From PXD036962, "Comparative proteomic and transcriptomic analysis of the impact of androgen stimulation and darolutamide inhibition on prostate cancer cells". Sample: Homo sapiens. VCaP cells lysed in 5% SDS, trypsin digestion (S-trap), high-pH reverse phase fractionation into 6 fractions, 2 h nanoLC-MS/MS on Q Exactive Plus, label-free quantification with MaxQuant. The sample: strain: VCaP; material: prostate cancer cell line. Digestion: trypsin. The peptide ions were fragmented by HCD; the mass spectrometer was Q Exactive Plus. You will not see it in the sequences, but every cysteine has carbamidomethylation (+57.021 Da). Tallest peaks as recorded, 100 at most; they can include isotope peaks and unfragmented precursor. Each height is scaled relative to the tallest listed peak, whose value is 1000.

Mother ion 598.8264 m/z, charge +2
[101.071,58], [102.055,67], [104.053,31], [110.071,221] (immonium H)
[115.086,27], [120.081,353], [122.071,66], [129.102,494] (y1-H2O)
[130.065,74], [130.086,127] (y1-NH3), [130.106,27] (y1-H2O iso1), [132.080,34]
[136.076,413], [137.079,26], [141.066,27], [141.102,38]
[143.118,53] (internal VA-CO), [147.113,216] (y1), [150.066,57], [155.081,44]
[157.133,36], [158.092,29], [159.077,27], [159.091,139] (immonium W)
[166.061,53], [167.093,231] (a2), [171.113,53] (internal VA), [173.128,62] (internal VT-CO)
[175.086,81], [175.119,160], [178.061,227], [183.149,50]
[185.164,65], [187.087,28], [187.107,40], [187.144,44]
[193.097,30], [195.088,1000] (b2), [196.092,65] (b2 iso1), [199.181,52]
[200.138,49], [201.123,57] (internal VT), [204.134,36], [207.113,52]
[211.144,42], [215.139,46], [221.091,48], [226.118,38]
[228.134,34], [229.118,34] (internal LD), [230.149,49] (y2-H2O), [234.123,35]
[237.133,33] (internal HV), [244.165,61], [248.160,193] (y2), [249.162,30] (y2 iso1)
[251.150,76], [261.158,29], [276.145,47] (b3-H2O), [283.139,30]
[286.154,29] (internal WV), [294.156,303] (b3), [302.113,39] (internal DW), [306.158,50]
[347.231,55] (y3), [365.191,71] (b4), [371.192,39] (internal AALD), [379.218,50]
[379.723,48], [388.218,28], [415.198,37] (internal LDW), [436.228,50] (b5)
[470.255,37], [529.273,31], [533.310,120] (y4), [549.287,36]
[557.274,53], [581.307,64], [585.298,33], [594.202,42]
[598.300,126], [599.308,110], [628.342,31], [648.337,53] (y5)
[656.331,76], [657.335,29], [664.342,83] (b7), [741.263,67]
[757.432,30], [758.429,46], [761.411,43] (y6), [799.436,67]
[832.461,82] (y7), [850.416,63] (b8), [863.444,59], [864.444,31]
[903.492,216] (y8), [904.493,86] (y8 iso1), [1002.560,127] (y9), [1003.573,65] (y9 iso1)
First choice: GHVAALDWVTK, firm
Modifications: none
Molecular formula: C55H85N15O15
Theoretical neutral mass: 1195.6350 Da
Matched intensity: 54%
Bond coverage: 9 of 10
Protein match: WD repeat-containing protein 46 (WDR46, O15213)
Residues: 217-227
Order taken from the database: G1-H2